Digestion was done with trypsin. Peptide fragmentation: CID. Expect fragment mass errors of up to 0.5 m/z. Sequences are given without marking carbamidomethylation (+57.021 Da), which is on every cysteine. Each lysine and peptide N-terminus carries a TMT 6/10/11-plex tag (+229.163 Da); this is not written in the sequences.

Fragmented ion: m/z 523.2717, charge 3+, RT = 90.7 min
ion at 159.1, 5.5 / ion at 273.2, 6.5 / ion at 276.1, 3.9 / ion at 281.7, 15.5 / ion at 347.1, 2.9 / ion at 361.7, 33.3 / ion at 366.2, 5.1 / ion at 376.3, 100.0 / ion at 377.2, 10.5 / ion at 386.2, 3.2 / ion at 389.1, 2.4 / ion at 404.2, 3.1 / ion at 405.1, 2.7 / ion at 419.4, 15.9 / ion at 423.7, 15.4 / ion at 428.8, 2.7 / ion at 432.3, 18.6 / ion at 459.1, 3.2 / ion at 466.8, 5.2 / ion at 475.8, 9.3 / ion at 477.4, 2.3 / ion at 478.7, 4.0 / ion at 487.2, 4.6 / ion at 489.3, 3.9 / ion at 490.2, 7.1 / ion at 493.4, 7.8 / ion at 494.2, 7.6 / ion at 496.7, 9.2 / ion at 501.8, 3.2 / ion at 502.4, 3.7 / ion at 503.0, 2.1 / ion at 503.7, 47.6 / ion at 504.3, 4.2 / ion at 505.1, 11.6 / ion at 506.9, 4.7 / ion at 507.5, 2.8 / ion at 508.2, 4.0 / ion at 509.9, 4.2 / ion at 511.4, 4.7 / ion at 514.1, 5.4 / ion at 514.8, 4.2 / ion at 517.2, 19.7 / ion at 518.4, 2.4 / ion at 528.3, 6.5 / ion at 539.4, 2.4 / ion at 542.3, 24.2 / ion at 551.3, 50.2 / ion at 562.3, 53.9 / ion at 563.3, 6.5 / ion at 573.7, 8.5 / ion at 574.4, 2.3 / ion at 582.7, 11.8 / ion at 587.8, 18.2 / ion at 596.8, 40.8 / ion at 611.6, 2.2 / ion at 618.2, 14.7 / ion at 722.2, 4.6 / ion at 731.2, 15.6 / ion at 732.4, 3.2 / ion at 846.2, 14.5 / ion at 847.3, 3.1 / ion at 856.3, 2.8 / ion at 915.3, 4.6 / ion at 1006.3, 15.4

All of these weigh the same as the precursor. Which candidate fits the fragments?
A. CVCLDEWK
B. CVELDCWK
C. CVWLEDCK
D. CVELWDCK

Answer: B

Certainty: 99%
Peak identities: 376.3 [y1], 562.3 [y2], 281.7 [y2++], 722.2 [y3], 361.7 [y3++], 419.4 [y4++], 475.8 [y5++], 489.3 [b2], 618.2 [b3], 731.2 [b4], 366.2 [b4++], 846.2 [b5], 423.7 [b5++], 1006.3 [b6], 503.7 [b6++], 596.8 [b7++], 587.8 [b7-H2O++], 517.2 [precursor-H2O+++], 159.1 [imm. W], 377.2 [y1 isotope], 563.3 [y2 isotope], 732.4 [b4 isotope], 847.3 [b5 isotope]